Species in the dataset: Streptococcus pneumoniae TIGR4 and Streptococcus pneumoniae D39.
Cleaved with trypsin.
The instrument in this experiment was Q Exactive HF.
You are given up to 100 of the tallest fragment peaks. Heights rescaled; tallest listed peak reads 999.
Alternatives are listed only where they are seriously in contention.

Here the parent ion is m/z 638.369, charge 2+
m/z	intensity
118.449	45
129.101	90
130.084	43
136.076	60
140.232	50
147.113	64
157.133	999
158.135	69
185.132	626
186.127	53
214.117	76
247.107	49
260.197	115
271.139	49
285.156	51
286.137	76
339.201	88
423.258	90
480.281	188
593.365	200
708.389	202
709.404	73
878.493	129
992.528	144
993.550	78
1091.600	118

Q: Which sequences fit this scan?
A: AIVNGIDLGYIK (confidence 99%)

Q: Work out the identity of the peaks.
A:
- y1-H2O, 129.10
- y1-NH3, 130.08
- Y immonium, 136.08
- y1, 147.11
- a2, 157.13
- a2 M+1, 158.14
- internal VN, 214.12
- y2, 260.20
- internal VNG, 271.14
- internal NGI, 285.16
- internal GID, 286.14
- y3, 423.26
- y4, 480.28
- y5, 593.37
- y6, 708.39
- y8, 878.49
- y9, 992.53
- y10, 1091.60

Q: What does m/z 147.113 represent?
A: The peak at m/z 147.113 is y1: the last residue (K), charge 1+.